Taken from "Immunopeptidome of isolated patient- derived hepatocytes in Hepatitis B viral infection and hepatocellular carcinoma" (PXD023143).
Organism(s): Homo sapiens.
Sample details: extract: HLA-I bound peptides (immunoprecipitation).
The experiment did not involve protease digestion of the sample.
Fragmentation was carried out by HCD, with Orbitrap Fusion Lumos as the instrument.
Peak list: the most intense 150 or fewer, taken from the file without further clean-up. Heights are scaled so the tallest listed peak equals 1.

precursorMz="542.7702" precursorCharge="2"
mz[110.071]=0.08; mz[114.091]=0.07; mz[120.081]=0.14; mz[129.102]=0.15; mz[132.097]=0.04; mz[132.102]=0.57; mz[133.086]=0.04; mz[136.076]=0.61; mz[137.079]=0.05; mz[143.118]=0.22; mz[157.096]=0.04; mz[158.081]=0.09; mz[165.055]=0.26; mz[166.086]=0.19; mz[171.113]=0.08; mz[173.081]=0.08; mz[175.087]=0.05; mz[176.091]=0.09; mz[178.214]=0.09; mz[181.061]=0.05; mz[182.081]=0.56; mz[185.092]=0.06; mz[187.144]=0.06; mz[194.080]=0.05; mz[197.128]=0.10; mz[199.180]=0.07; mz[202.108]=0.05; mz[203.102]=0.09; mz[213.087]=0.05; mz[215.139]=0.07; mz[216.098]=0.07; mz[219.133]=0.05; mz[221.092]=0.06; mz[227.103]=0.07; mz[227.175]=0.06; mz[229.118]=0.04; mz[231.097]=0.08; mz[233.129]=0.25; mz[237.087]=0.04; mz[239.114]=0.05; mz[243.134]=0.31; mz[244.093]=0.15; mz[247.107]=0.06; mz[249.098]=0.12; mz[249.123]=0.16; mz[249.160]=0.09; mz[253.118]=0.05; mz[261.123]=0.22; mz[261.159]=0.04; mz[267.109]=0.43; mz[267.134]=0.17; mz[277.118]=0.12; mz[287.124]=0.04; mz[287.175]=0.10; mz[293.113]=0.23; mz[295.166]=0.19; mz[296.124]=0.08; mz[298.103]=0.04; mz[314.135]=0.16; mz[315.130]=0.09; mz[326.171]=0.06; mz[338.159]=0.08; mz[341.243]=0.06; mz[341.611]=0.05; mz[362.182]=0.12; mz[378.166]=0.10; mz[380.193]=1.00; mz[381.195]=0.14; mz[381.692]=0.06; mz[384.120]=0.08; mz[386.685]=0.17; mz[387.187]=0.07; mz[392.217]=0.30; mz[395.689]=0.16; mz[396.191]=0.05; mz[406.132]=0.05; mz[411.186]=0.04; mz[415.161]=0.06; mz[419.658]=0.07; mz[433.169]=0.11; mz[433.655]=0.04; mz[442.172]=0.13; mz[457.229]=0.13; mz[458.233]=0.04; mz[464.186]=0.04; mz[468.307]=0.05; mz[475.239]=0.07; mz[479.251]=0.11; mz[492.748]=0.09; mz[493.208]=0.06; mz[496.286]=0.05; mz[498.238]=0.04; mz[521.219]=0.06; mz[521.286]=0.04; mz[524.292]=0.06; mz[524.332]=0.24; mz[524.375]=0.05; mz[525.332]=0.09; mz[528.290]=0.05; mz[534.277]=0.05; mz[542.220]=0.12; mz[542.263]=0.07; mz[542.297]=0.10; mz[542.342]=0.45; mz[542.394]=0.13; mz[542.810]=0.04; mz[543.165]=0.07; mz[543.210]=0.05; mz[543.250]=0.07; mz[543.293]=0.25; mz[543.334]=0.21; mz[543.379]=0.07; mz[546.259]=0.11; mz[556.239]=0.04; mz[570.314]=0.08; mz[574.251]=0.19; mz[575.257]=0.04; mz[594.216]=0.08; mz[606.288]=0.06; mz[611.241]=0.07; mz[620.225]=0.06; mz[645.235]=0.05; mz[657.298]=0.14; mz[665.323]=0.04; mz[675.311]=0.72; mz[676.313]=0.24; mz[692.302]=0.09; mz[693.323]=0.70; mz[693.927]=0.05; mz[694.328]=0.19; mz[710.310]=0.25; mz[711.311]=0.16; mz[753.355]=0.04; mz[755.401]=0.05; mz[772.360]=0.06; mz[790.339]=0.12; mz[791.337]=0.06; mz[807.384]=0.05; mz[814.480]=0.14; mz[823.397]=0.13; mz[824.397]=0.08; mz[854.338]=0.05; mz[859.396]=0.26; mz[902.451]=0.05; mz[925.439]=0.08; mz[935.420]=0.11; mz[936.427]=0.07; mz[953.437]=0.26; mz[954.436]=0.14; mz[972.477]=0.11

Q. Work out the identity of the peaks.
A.
132.102,y1 +L
295.166,y2 +Y
392.217,y3 +P
479.251,y4 +S
267.109,b2 +EH
380.193,b3 +I
606.288,b5 +PE
693.323,b6 +S
395.689,b7^2 +P
953.437,b8 +Y
114.091,y1-H2O
249.098,b2-H2O
362.182,b3-H2O
675.311,b6-H2O
338.159,b6-H2O^2
772.360,b7-H2O
386.685,b7-H2O^2
935.420,b8-H2O
239.114,a2
665.323,a6
925.439,a8
296.124,PES-H2O internal
314.135,PES internal
411.186,PESP internal
574.251,PESPY internal
110.071,imm(H)
136.076,imm(Y)
137.079,imm(Y) isotope
381.195,b3 isotope
387.187,b7-H2O^2 isotope
396.191,b7^2 isotope
575.257,PESPY internal isotope
676.313,b6-H2O isotope
694.328,b6 isotope
936.427,b8-H2O isotope
954.436,b8 isotope

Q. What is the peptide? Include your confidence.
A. EHIPESPYL (prob. 99%)

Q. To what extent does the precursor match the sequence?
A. Calc. m/z 542.7691, error +2.0 ppm.

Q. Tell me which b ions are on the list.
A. b2, b3, b5, b6, b7 and b8.

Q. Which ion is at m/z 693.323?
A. The peak at m/z 693.323 is assigned to b6, which represents the first 6 residues (EHIPES), charge 1+.

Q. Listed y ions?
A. y1, y2, y3 and y4.